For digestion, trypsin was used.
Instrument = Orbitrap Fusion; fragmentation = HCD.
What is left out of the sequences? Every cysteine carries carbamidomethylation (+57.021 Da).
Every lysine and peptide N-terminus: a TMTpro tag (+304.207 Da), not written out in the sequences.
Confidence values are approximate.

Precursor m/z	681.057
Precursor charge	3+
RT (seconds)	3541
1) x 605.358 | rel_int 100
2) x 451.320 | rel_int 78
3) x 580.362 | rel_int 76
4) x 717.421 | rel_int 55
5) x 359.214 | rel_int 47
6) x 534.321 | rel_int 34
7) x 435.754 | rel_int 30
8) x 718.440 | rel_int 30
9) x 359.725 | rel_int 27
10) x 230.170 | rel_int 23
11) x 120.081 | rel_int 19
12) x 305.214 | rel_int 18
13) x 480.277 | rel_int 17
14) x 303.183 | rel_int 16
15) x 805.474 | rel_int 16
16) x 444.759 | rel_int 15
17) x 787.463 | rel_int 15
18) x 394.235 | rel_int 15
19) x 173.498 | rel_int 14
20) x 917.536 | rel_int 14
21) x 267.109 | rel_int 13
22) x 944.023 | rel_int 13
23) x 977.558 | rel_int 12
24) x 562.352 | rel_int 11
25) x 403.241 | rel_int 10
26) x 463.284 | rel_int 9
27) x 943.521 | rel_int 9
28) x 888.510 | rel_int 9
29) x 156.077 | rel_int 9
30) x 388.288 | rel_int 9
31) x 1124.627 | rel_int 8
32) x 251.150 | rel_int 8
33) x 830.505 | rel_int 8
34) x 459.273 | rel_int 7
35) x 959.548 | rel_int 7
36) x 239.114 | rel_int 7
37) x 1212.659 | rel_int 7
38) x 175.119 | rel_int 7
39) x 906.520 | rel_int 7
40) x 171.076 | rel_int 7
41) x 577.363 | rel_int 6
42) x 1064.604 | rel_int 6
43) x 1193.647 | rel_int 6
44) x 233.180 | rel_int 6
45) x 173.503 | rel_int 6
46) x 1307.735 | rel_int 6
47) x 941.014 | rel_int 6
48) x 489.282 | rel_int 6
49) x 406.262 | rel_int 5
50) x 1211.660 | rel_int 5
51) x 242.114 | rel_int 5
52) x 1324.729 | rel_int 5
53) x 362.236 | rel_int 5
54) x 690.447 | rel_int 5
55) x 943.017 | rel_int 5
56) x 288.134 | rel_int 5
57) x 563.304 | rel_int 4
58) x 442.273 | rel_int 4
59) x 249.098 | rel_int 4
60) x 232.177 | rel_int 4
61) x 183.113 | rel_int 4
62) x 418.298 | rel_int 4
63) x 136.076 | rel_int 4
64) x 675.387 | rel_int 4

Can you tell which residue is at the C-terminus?
Lysine [K].

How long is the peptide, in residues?
Length: 14 residues.

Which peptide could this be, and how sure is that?
GTAALSTAFSLHEK
How sure: 99%

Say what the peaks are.
120.081	immonium F
239.114	HE-28 internal
249.098	HE-18 internal
251.150	LH internal
267.109	HE internal
305.214	whole tag
359.214	y3^2
362.236	b1
451.320	y1
459.273	y5^2
463.284	b2
534.321	b3
562.352	y2-18
577.363	a4
580.362	y2
605.358	b4
675.387	prec-17^3
690.447	a5
717.421	y3
718.440	b5
787.463	b6-18
805.474	b6
830.505	y4
888.510	b7-18
906.520	b7
917.536	y5
959.548	b8-18
977.558	b8
1064.604	y6
1124.627	b9
1193.647	b10-18
1211.660	b10
1212.659	b10 iso1

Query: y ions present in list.
y1, y2, y3, y4, y5 and y6.

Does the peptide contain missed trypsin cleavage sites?
No.

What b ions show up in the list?
b1, b2, b3, b4, b5, b6, b7, b8, b9 and b10.